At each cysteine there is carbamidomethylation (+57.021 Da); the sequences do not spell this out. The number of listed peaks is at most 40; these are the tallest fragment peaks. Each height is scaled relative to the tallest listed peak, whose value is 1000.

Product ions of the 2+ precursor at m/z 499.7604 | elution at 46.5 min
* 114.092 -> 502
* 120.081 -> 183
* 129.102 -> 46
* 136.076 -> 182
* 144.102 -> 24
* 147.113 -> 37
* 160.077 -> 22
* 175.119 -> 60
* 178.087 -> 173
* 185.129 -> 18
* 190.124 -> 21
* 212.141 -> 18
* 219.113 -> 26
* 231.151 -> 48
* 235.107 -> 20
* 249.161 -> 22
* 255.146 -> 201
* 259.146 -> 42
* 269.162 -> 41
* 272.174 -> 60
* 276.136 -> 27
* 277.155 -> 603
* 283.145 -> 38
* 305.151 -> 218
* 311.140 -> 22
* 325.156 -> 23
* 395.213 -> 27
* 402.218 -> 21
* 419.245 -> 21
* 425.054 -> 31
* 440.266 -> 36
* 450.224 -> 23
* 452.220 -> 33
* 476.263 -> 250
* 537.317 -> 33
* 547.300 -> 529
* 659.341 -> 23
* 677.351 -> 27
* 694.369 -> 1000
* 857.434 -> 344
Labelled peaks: a1 (114.092), immonium F (120.081), immonium Y (136.076), y1 (175.119), internal FA (219.113), y2-NH3 (255.146), y2 (272.174), internal FAG (276.136), a2 (277.155), internal YF-CO (283.145), b2 (305.151), internal YF (311.140), y3-NH3 (402.218), y3 (419.245), b3 (452.220), y4 (476.263), y5 (547.300), y6 (694.369), y7 (857.434)
Sequences that fit:
1. [Acetyl]-VYFAGFPR | 0.99
Molecular formula: C50H67N11O11 | Calculated mass: 997.5022 Da | Error: +4.1 ppm | Share of listed intensity explained: 85% | Protein: Vitamin K-dependent protein S (PROS1, P07225) | Protein positions: 425-432 | Species: Homo sapiens | Order not fixed by the main ion series: none

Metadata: Derived from Homo sapiens. Proteolysis was carried out with trypsin. Fragmented by HCD.